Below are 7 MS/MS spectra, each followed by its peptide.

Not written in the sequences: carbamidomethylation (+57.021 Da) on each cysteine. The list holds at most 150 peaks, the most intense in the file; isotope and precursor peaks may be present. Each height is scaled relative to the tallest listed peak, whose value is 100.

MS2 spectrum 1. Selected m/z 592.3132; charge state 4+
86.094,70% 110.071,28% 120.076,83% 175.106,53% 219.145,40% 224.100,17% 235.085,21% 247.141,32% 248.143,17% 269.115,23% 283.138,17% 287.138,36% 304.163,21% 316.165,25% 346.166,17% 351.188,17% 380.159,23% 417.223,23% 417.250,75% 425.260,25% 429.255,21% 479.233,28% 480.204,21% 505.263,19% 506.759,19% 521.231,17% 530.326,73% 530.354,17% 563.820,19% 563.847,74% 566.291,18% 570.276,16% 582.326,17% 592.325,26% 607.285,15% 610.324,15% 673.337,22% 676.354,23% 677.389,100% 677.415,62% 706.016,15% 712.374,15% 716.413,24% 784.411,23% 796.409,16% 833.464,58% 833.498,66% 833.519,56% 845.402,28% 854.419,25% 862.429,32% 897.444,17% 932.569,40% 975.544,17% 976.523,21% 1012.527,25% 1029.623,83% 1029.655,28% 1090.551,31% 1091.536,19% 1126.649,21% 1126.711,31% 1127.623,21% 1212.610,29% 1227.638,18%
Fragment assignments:
* 677.389 = y5
* 1029.623 = y9
* 417.250 = y3
* 563.847 = y10++
* 530.326 = y4
* 86.094 = immonium L/I
* 833.498 = y7
* 219.145 = a2
* 932.569 = y8
* 287.138 = y2-NH3
* 247.141 = b2
* 479.233 = b4-H2O
* 304.163 = y2
* 1126.649 = y10
* 610.324 = b5
Suggested sequence: VFYSITGQGADTPPVGVFIIER
Assignment confidence: 90%
Other candidates: -

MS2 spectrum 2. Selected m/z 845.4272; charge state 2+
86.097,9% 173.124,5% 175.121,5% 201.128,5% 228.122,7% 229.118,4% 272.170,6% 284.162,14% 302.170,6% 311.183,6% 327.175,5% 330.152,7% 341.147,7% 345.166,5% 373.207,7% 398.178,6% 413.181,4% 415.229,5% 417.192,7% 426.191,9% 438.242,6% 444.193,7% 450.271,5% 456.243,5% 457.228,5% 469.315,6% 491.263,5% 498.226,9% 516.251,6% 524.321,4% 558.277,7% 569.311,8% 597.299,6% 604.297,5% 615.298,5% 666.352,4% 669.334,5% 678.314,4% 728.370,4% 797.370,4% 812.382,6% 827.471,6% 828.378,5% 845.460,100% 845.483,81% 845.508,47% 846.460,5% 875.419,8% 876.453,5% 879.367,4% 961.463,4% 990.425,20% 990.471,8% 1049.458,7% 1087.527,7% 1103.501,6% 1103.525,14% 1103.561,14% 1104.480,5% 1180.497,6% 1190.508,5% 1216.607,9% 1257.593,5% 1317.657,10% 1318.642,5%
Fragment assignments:
* 990.425 = y9
* 284.162 = b3-H2O
* 1103.525 = y10
* 1317.657 = y12
* 1216.607 = y11
* 86.097 = immonium L/I
* 875.419 = y8
* 373.207 = b4
* 302.170 = b3
* 456.243 = b5-H2O
* 615.298 = y5-NH3
Suggested sequence: TSLATILDGGEENLEK
Assignment confidence: 90%
Other candidates: -

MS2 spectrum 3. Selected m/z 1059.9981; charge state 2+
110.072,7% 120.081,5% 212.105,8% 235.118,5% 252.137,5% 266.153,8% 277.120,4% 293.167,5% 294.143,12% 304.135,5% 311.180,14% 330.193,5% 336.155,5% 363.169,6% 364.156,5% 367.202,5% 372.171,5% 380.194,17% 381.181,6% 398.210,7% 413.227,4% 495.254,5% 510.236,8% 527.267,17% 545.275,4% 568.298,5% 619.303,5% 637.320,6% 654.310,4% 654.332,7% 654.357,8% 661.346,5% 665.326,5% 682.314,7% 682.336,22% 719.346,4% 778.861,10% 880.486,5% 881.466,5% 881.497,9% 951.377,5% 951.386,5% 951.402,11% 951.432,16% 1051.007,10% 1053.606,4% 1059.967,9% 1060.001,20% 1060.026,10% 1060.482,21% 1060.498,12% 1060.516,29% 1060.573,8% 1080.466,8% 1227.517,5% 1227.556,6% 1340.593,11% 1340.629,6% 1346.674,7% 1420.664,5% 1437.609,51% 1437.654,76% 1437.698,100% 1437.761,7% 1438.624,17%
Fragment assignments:
* 1437.654 = y12
* 682.336 = b6
* 1060.001 = precursor++
* 380.194 = b4-H2O
* 527.267 = b5-H2O
* 311.180 = b3
* 1060.498 = precursor++ isotope
* 294.143 = b3-NH3
* 951.402 = y8
* 1340.593 = y11
* 1051.007 = precursor-H2O++
* 778.861 = y13-H2O++
* 212.105 = b2
* 1080.466 = y9
* 398.210 = b4
* 110.072 = immonium H
* 381.181 = b4-NH3
* 120.081 = immonium F
* 372.171 = int(SFH)
* 293.167 = b3-H2O
* 1227.517 = y10
* 1420.664 = y12-NH3
* 545.275 = b5
* 719.346 = y12++
Suggested sequence: NPVSFHPLFEGGLCQTCR
Assignment confidence: 90%
Other candidates: -

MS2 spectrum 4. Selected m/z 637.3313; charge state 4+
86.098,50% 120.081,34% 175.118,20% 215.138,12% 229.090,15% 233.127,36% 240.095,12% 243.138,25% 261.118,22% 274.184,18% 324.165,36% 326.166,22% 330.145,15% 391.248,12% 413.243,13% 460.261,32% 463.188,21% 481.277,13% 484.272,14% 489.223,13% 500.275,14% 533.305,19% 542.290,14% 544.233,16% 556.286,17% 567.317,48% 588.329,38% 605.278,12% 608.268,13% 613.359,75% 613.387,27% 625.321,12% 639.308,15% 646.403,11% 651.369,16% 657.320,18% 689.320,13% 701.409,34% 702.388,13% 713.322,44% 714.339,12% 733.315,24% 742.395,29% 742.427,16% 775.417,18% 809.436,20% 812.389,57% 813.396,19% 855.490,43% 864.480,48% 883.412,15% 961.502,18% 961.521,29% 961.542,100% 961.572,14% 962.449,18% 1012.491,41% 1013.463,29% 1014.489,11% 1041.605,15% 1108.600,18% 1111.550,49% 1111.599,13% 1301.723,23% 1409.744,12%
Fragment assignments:
* 613.359 = y5
* 86.098 = immonium L/I
* 855.490 = y7
* 324.165 = b3-H2O
* 120.081 = immonium F
* 742.395 = y6
* 1301.723 = y11
* 175.118 = y1
* 657.320 = b6
* 544.233 = b5
* 651.369 = y11++
* 229.090 = b2
* 639.308 = b6-H2O
* 1041.605 = y9
* 1014.489 = b9-H2O
Suggested sequence: NNIDSIFEVGGVPYSVLEPVLER
Assignment confidence: 90%
Other candidates: -

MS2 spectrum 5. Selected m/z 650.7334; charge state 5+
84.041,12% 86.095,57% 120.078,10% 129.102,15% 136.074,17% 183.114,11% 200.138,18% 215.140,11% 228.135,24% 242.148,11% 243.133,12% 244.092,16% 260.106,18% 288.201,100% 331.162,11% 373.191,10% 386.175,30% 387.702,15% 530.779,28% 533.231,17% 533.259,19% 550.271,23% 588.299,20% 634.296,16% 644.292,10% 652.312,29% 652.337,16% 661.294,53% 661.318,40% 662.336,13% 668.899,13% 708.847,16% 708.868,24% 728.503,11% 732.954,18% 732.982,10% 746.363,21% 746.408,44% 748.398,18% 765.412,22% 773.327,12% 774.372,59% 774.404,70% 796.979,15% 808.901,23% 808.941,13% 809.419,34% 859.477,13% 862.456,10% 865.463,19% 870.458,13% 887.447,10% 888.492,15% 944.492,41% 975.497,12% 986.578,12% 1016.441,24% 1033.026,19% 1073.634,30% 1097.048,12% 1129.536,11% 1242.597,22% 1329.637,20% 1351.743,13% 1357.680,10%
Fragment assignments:
* 288.201 = y2
* 774.404 = b6
* 86.095 = immonium L/I
* 661.294 = b5
* 944.492 = b8
* 386.175 = b3
* 530.779 = y9++
* 708.868 = y12++
* 808.901 = y14++
* 765.412 = y13++
* 588.299 = y10++
* 865.463 = y15++
* 533.259 = b4
* 1033.026 = y18++
* 136.074 = immonium Y
* 244.092 = int(QD)
* 387.702 = b6++
* 870.458 = b7-NH3
* 1097.048 = y19++
* 975.497 = y17++
* 331.162 = b5++
* 120.078 = immonium F
* 644.292 = b5-NH3
* 1357.680 = b12
Suggested sequence: RNDFQLIGIQDGYLSLLQDSGEVREDLR
Assignment confidence: 99%
Other candidates: -

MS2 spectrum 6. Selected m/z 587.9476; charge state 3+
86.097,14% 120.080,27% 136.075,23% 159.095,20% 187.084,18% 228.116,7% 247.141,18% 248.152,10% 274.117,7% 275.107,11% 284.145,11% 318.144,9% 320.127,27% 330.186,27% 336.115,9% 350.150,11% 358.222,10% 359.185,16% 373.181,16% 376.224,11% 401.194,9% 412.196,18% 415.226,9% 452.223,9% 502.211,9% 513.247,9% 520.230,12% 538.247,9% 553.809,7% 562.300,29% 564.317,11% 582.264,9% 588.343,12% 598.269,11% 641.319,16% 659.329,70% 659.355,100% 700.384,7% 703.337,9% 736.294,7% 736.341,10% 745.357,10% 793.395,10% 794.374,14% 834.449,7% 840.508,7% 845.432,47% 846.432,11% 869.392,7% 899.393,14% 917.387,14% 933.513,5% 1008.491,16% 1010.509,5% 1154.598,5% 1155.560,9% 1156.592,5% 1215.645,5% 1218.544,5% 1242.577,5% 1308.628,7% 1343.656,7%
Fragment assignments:
* 659.355 = y5
* 845.432 = y6
* 562.300 = y4
* 120.080 = immonium F
* 320.127 = b3
* 330.186 = y5++
* 136.075 = immonium Y
* 159.095 = immonium W
* 412.196 = int(PWQ)
* 1008.491 = y7
* 899.393 = b8-H2O
* 917.387 = b8
* 520.230 = b5
* 350.150 = int(YW)
* 376.224 = y3
* 846.432 = y6 isotope
* 736.341 = b7-H2O
* 1155.560 = y8
* 513.247 = int(PWQT)
* 582.264 = precursor-NH3+++
* 1343.656 = y10
* 1242.577 = y9
Suggested sequence: GDFVTSFYWPWQTK
Assignment confidence: 99%
Other candidates: -

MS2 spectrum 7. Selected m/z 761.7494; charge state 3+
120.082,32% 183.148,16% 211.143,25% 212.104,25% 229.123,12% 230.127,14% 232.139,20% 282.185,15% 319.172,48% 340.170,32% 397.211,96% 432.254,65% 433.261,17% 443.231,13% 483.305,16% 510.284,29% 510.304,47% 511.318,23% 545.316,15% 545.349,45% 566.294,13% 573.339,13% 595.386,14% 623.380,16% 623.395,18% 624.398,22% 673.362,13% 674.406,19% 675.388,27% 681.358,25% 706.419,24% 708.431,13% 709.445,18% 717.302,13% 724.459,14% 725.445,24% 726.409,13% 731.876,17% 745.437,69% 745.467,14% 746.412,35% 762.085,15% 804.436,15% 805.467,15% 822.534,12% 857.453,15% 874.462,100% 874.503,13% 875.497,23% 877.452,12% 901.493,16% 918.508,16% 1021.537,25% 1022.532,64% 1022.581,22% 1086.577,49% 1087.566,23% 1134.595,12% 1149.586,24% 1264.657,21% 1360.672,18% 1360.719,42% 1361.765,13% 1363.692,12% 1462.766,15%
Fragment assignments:
* 874.462 = y8
* 397.211 = int(PLAD)
* 432.254 = y4
* 1022.532 = y9 isotope
* 319.172 = y3
* 545.349 = y5
* 120.082 = immonium F
* 1021.537 = y9
* 1149.586 = y10
* 232.139 = y2
* 1360.672 = y12
* 433.261 = y4 isotope
* 623.380 = int(PLADII)
* 857.453 = y8-NH3
* 566.294 = y10-H2O++
* 708.431 = b7
Suggested sequence: VVPLADIITPNQFEAELLSGR picked at isotope +1
Assignment confidence: 90%
Other candidates: -

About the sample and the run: The biological source of the sample is Homo sapiens. Shotgun proteome profiling of a human induced pluripotent stem cell line using a long monolithic silica C18 column without prefractionation. Replicate injections were measured to build a protein database; no experimental comparison is designed. Enzymatic digestion was performed using trypsin. The data come from TripleTOF 5600.